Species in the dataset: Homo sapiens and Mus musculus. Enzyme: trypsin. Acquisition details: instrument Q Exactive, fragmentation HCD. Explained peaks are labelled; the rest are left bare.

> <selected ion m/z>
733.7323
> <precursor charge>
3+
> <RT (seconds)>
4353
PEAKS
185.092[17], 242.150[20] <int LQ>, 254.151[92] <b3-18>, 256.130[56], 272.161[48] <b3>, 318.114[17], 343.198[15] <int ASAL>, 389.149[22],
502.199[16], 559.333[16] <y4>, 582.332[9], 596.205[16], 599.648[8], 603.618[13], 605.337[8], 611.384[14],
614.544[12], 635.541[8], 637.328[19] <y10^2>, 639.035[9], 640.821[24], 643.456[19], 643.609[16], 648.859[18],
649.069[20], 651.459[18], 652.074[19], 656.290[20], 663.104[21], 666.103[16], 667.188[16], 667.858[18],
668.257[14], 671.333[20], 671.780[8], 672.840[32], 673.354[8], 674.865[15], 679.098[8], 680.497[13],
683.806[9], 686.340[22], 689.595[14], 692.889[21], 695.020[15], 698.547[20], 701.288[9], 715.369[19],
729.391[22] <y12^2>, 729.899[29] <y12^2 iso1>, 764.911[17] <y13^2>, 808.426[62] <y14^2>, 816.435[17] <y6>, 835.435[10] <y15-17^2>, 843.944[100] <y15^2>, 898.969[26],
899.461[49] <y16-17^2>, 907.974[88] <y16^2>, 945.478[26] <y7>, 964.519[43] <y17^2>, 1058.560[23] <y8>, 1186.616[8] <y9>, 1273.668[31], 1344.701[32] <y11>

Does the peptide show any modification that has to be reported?
None.

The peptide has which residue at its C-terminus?
Lysine (K)

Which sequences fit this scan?
- ASLLQASALASQLEQERQQK	high, 99%